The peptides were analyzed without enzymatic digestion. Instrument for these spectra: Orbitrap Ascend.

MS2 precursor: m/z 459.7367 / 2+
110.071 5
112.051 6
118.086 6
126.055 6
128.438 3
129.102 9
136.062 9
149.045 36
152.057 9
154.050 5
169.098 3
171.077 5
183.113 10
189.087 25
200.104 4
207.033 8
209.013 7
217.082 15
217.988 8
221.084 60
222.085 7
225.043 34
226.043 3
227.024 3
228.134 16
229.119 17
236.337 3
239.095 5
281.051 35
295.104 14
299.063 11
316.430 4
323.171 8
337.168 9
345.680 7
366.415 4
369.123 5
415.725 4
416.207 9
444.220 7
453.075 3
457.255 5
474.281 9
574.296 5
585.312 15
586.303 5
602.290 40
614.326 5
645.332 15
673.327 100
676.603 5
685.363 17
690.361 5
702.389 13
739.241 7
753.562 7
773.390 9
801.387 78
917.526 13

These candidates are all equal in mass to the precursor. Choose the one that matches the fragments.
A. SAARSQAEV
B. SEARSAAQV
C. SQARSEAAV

Candidate B, SEARSAAQV. Per candidate, the matched b and y ions number 2 for A, 8 for B and 2 for C.

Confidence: 99%
Explained peaks: [(118.086, "y1 +V"), (702.389, "y7"), (217.082, "b2 +SE"), (444.220, "b4 +AR"), (602.290, "b6 +SA"), (673.327, "b7 +A"), (337.168, "b7^2"), (801.387, "b8 +Q"), (228.134, "y2-18"), (229.119, "y2-17"), (614.326, "y6-17"), (685.363, "y7-17"), (189.087, "a2"), (574.296, "a6"), (645.332, "a7"), (773.390, "a8"), (200.104, "internal AQ")]